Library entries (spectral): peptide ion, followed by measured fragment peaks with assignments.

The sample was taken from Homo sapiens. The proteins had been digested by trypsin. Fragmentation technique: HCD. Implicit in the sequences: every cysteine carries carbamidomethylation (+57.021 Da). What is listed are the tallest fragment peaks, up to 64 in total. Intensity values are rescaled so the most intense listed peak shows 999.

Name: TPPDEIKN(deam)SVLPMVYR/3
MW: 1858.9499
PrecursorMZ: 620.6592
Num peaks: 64
129.102 92
136.076 37 imm Y
153.102 32
171.113 389 a2+
175.119 58 y1+
199.108 206 b2+
199.181 30
201.123 32
213.087 57 PD internal
244.166 51
284.124 30 N(deam)SV-H2O internal
302.134 25 N(deam)SV internal
333.176 326 y5++
338.182 32 y2+
342.129 166 PDE internal
389.717 33 y6++
394.242 30
398.198 32
407.249 105
427.219 47
437.251 67 y3+
439.184 26 PPDE internal
449.776 80
455.214 113 PDEI internal
527.777 29
533.794 84
540.229 28 b5+
543.315 41
547.791 37
552.266 36 PPDEI internal
568.291 118 y4+
583.309 46 PDEIK internal
584.315 52
586.975 106 y15+++
604.330 39 y10++
613.782 50
635.302 28 b6-H2O+
653.313 58 b6+
654.392 39
665.344 999 y5+
680.367 49
698.337 46 PDEIKN(deam) internal
727.848 29
744.369 45
775.852 28
778.428 131 y6+
781.406 29 b7+
782.907 25 y13++
784.369 42
801.467 38
822.427 55 y14-H2O++
831.433 427 y14++
877.498 58 y7+
879.962 39 y15++
880.463 46 y15++ iso1
884.437 33
964.531 170 y8+
997.528 58
1064.528 24 b10-H2O+
1079.556 255 y9+
1082.539 65 b10+
1094.580 29
1195.621 43 b11+
1207.651 85 y10+
Match confidence: confident

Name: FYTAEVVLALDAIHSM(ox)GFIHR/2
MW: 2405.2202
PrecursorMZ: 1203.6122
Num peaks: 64
120.081 74 imm F
129.102 139
136.075 198 imm Y
147.112 37
173.129 36
175.119 259 y1+
183.148 47
226.118 35
243.134 72
302.133 34 TAE internal
302.348 103
302.390 146
312.180 69 y2+
372.225 43
425.266 62 y3+
429.167 36
465.207 55 b4-H2O+
580.980 34
584.264 37
612.275 48 b5+
629.356 48 y5+
639.310 41
693.328 61 b6-H2O+
711.332 279 b6+
712.345 50
742.395 48
776.405 48
799.422 52 y7-CH4SO+
810.407 150 b7+
863.425 200 y7+
895.463 41
918.471 41
923.480 131 b8+
936.487 66 y8-CH4SO+
962.493 48 y17++
981.524 42
994.523 123 b9+
1000.481 300 y8+
1048.555 131 y19++
1113.560 136 y9+
1120.605 61 y10-CH4SO+
1120.864 38
1121.573 46 y20-NH3++
1131.568 46
1138.568 41
1146.097 42
1159.600 52
1171.618 999 p-CH4SO++
1184.602 181 y10+
1194.595 293 p-H2O++
1195.118 154 p-NH3++
1273.586 51
1277.621 51
1299.634 257 y11+
1348.721 76 y12-CH4SO+
1372.684 124
1373.730 66
1412.701 276 y12+
1419.744 66 y13-CH4SO+
1483.739 282 y13+
1532.839 62 y14-CH4SO+
1596.828 205 y14+
1695.905 136 y15+
2255.386 137
Match confidence: confident

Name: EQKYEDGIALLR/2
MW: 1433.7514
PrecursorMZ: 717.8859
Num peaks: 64
101.071 93 imm Q
102.055 68 a1+
110.072 119
113.071 31
120.081 152
129.065 62
129.103 680
130.086 66
136.076 224 imm Y
143.118 54 GI-CO internal
147.113 133
171.112 54 GI internal
175.119 227 y1+
187.107 31
187.144 33
199.181 102 LL-CO internal
201.122 72
215.139 59
226.118 28
227.175 74 LL internal
240.097 116 b2-H2O+
240.133 70
244.165 89
258.109 107 b2+
274.085 33
288.201 76 y2+
302.375 52
472.322 84 y4+
531.261 112 b4-H2O+
549.265 68 b4+
589.335 324 y10++
602.356 90
642.433 196 y6+
644.841 44 y11-NH3++
653.345 33
660.302 56 b5-H2O+
691.330 34
699.360 137
700.371 177
706.349 64
707.870 52
708.375 162
708.878 999 p-H2O++
709.859 64
712.850 27
713.368 27
749.424 50
757.457 136 y7+
775.330 52 b6-H2O+
816.416 67
824.928 263
886.503 292 y8+
887.480 70
924.469 54
930.964 62
932.466 31
933.465 55
939.498 104
939.981 101
950.497 90
1019.477 30
1049.564 422 y9+
1177.668 113 y10+
1178.639 64
Match confidence: confident

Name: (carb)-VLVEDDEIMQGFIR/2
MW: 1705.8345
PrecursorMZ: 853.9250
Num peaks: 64
120.081 214 imm F
123.846 101
129.102 260
132.847 110
143.082 451 b1+
144.608 100
155.900 101
174.244 121
174.756 103
175.119 300 y1+
185.165 188 LV-CO internal
187.382 97
199.180 267
201.123 146
204.276 102
211.443 109
213.160 173 LV internal
222.600 100
227.175 115
233.288 110
244.129 115
256.165 999 b2+
285.947 110
288.203 175 y2+
306.416 104
321.451 99
355.233 263 b3+
355.349 115
360.106 179 EDD internal
451.112 119
492.294 347 y4+
494.296 237
620.353 156 y5+
627.142 122
664.892 101
694.592 109
708.333 110
726.495 110
748.262 101
750.035 113
751.395 338 y6+
761.379 102
849.437 100
864.479 271 y7+
876.214 150
892.353 121
899.475 126
920.475 262
993.521 246 y8+
1073.896 170
1084.623 116
1108.553 186 y9+
1177.751 117
1223.574 454 y10+
1304.941 113
1334.617 191 y11-H2O+
1335.589 157 y11-NH3+
1342.537 116
1352.615 828 y11+
1365.708 145
1451.697 265 y12+
1466.662 118
1564.796 241
1595.560 110
Match confidence: confident

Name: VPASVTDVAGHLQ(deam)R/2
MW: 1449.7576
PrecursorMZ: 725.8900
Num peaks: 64
129.103 145
132.102 264
136.076 239
141.103 62 PA-CO internal
169.098 165 PA internal
169.134 203 a2+
175.120 255 y1+
197.129 241 b2+
200.104 57
217.083 44 TD internal
238.119 161 PAS-H2O internal
240.135 46
243.135 102 LQ(deam) internal
245.078 98
249.160 297
250.160 41 b3-H2O+
256.129 146 PAS internal
268.166 202 b3+
277.155 113
304.162 147 y2+
309.192 40
327.204 110 a4+
334.178 47
337.188 502 b4-H2O+
350.154 41
355.199 364 b4+
361.147 36
365.219 53
408.263 112
417.248 135 y3+
426.273 144 a5+
436.258 276 b5-H2O+
454.268 219 b5+
456.247 36 PASVT internal
474.239 39
481.195 101
492.247 50
504.265 175
521.280 38
531.259 120
551.288 98
554.308 108 y4+
571.276 115 PASVTD internal
611.330 606 y5+
615.304 93
622.329 43
633.315 181
652.333 47 b7-H2O+
670.345 270 b7+
676.355 170 y13++
676.859 194 y13++ iso1
682.367 590 y6+
704.346 169
769.411 46 b8+
781.435 378 y7+
805.392 57
840.457 42 b9+
896.464 243 y8+
920.430 52
981.458 40
997.509 999 y9+
1096.581 170 y10+
1183.610 205 y11+
1254.638 276 y12+
Match confidence: confident